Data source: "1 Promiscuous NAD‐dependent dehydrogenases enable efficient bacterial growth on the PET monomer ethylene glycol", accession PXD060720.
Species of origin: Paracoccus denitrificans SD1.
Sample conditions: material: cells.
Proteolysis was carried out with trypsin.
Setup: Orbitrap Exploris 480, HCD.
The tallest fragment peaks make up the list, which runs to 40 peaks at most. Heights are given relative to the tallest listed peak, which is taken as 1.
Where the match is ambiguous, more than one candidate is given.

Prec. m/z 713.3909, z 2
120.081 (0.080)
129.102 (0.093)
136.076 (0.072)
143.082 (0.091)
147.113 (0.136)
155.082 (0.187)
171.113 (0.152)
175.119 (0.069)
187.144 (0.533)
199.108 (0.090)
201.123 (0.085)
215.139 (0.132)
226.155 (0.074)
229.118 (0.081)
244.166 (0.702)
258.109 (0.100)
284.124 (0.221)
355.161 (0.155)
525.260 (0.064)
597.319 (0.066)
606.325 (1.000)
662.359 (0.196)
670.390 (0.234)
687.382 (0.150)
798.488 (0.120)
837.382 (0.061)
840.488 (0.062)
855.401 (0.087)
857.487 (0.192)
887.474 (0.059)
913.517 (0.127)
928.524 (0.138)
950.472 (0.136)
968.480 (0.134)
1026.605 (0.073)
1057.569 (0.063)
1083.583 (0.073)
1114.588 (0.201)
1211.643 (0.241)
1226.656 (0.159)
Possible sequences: {"TLPGEAGLGWSIPK": "99%"}
Mods: none
Molecular formula: C66H104N16O19
Mass error: +0.6 ppm
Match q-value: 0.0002
From protein: aminomethyltransferase (Pden_2348, A1B4J4)
Position in protein: 244-257
Species: Paracoccus denitrificans
Stretches of unproven order: T1-L2, G7-L8, G9-I12
Ions assigned: 606.325 y12(2+), 244.166 y2, 187.144 a2, 1211.643 y12, 284.124 PGE internal, 1114.588 y11, 857.487 y8, 155.082 PG internal, 355.161 PGEA internal, 171.113 GL internal, 687.382 y6, 928.524 y9, 147.113 y1, 215.139 b2, 258.109 GEA internal, 129.102 y1-H2O, 201.123 SI internal, 226.155 y2-H2O, 597.319 y12-H2O(2+), 1057.569 y10